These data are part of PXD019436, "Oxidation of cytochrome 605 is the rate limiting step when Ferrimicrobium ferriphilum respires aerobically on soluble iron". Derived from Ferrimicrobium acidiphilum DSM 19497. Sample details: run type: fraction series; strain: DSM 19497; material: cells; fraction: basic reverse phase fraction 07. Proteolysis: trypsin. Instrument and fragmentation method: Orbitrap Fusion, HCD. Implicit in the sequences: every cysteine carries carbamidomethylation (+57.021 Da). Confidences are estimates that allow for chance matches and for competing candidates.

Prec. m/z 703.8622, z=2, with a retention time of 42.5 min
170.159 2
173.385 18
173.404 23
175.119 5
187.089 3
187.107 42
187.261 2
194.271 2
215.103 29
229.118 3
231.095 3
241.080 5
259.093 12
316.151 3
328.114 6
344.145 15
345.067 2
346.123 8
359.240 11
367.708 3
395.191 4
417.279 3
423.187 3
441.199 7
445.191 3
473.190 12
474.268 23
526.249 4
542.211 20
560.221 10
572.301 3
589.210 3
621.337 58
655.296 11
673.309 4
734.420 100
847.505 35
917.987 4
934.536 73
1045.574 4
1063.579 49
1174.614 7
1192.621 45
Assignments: 175.119 y1 +R, 359.240 y3 +AI, 474.268 y4 +D, 621.337 y5 +F, 734.420 y6 +L, 847.505 y7 +I, 934.536 y8 +S, 1063.579 y9 +E, 1192.621 y10 +E, 215.103 b2 +DV, 344.145 b3 +E, 473.190 b4 +E, 560.221 b5 +S, 673.309 b6 +I, 1045.574 y9-H2O, 1174.614 y10-H2O, 542.211 b5-H2O, 655.296 b6-H2O, 187.107 a2, 316.151 a3, 445.191 a4, 229.118 int VE, 241.080 int EE-H2O, 259.093 int EE, 328.114 int EES-H2O, 346.123 int EES
Shortlist:
1) DVEESILFDAIR 0.99
Elemental formula: C62H99N15O22; Precursor mass error: +0.7 ppm; Share of listed intensity explained: 87%; Cleavages seen: 9 of 11; From protein: Transcriptional regulatory protein DegU (degU, A0A0D8FQ61); Location: 104-115